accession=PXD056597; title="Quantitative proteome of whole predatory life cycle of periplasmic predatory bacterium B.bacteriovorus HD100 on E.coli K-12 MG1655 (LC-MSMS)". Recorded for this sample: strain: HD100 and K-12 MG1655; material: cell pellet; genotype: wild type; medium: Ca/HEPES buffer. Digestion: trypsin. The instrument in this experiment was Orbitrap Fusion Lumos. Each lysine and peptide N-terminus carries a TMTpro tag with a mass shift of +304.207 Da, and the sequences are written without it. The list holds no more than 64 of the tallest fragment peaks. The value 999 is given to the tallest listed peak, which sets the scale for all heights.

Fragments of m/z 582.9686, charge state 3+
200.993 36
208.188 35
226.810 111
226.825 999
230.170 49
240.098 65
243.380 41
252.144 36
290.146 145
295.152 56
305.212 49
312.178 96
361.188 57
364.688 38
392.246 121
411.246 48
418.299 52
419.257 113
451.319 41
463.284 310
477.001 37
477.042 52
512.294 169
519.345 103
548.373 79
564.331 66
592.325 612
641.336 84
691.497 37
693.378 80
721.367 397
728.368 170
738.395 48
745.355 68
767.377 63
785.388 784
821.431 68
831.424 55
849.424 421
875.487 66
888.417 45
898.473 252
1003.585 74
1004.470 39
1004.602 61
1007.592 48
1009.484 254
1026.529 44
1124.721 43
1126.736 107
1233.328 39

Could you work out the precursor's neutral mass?
In daltons, 1745.884, from (m/z − 1.00728) × 3.

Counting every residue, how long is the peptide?
13 amino acid residues.

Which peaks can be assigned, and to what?
y2: 312.178
y3: 411.246
y4: 512.294
y5: 641.336
y6: 728.368
y6 2+: 364.688
y7: 785.388
y8: 898.473
y9: 1026.529
b1: 392.246
b2: 463.284
b3: 592.325
b4: 721.367
b5: 849.424
y2-NH3: 295.152
y7-H2O: 767.377
a3: 564.331
a5: 821.431
intact tag: 305.212

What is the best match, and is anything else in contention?
SAEEQLGSETVHR
Match probability: 0.99

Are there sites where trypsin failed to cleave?
Zero missed sites.

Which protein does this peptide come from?
Uncharacterized protein (Bd0192, Q6MRA0), residues 170 to 182.